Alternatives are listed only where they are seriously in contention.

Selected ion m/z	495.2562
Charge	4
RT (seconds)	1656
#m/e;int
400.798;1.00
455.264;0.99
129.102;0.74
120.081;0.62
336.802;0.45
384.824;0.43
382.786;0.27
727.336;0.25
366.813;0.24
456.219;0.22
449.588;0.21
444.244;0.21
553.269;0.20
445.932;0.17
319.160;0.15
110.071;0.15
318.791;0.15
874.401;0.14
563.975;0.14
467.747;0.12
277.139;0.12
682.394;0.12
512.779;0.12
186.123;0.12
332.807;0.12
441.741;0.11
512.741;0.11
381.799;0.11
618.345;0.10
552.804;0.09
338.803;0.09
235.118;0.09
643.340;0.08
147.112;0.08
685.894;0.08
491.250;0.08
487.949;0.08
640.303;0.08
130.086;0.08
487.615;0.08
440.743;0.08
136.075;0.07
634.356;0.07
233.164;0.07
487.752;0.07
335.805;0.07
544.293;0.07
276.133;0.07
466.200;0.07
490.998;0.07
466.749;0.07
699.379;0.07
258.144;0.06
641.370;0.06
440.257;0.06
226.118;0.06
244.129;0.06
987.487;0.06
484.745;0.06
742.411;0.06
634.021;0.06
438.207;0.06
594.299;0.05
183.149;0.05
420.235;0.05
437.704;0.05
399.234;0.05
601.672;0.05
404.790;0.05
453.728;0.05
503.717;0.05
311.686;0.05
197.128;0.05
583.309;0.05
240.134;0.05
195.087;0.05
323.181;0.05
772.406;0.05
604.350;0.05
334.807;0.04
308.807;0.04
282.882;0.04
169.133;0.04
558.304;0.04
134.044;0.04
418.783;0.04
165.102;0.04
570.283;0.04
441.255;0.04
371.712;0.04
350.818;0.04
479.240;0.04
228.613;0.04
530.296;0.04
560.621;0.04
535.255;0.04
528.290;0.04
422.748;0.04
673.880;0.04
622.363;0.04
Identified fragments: 120.081 -> immonium F, 727.336 -> y7, 456.219 -> y4, 553.269 -> y5, 319.160 -> y3, 110.071 -> immonium H, 874.401 -> y8, 277.139 -> y5^2, 552.804 -> b9^2, 491.250 -> precursor-NH3^4 M+1, 640.303 -> y6, 487.752 -> b8-NH3^2, 544.293 -> b9-NH3^2, 490.998 -> precursor-NH3^4, 226.118 -> b2-H2O, 244.129 -> b2, 987.487 -> y9, 438.207 -> y4-H2O, 420.235 -> PHGK internal, 437.704 -> y8^2, 323.181 -> HGK internal, 134.044 -> y1, 228.613 -> y4^2, 535.255 -> y5-H2O
Candidate: KDKSKEFQLFSSPHGKD, very strong
PTMs: none
Bonds covered: 9 of 16
From protein: Serotransferrin (TF, P02787)
Location: 295-311

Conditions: The sample material stems from Homo sapiens. Proteolytic digestion was not part of the sample preparation. MS2 spectra: HCD, acquired on LTQ Orbitrap.